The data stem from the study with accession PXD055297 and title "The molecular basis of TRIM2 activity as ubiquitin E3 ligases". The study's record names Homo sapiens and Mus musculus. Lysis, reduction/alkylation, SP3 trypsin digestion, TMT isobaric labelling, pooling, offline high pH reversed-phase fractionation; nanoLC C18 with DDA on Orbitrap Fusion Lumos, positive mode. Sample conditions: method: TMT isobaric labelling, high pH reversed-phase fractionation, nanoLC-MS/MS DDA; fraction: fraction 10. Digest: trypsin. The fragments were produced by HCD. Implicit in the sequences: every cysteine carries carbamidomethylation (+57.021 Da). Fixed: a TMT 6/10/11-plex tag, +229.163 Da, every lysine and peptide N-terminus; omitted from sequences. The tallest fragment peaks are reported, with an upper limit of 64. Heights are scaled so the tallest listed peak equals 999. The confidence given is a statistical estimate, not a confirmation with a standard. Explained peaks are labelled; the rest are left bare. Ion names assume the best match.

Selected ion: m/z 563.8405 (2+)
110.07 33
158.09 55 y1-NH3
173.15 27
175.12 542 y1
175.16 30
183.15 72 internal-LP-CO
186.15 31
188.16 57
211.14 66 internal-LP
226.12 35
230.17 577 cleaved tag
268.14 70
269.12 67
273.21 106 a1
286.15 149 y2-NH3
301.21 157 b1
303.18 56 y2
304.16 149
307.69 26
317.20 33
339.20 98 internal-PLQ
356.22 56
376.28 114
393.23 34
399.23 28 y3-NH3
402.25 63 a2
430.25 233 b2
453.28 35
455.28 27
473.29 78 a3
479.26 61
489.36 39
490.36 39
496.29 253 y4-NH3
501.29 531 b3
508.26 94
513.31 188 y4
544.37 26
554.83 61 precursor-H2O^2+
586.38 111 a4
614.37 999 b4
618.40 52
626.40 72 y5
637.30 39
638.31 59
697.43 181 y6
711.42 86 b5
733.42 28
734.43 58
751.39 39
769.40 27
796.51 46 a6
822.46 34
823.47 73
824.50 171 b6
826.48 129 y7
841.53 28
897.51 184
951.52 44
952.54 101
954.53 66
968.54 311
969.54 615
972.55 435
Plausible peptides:
* AEALPLQR - 0.99
Mass error: -3.9 ppm | Explained intensity: 61% | Bond coverage: 7 of 7 | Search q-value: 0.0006 | Measured neutral mass: 1125.666 Da | Order not shown by the fragments: none